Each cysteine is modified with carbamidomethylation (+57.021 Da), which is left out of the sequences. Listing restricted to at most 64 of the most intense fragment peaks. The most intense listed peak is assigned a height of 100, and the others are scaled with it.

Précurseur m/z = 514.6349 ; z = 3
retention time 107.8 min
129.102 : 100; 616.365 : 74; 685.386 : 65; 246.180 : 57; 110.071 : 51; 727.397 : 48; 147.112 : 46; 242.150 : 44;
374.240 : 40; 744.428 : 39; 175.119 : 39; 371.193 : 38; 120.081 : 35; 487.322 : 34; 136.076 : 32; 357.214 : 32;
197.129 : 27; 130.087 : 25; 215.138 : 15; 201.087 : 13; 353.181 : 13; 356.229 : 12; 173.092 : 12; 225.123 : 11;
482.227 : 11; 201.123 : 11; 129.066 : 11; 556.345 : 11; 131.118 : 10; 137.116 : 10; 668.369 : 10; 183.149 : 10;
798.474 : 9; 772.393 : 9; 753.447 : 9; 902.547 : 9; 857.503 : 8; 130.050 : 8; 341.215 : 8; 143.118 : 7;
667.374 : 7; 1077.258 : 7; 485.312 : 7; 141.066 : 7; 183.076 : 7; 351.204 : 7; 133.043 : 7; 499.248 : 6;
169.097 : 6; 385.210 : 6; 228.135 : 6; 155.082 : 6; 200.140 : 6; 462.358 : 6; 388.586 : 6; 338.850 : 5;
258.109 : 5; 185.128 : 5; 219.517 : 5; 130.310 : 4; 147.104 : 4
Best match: KKVEAQ[Deamidated]LQELQVK
Est. probability: 99%
Other possibilities: none
Mods: deamidation on Q6; Elemental formula: C68H120N18O22; Cleavages seen: 9 of 12; From protein: Myosin-9 (MYH9, P35579); Precursor neutral mass: 1540.883 Da
Annotated peaks:
mz,ion
129.102,b2(2+)
616.365,y5
685.386,b6
246.180,y2
727.397,y6-NH3
147.112,y1
242.150,internal LQ
374.240,y3
744.428,y6
371.193,internal Q[Deamidated]LQ
487.322,y4
357.214,y3-NH3
130.087,y1-NH3
201.087,internal EA
356.229,y3-H2O
173.092,internal EA-CO
556.345,b5
798.474,b7
857.503,y7
341.215,internal LQV
667.374,b6-H2O
183.076,internal EA-H2O
499.248,internal QELQ
228.135,internal QV
200.140,internal QV-CO
258.109,internal QE

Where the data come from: The specimen is from Homo sapiens. Experimental condition: method: SILAC spike-in standard, Q Exactive LC-MS/MS. The digest was prepared with trypsin. Fragmented by HCD.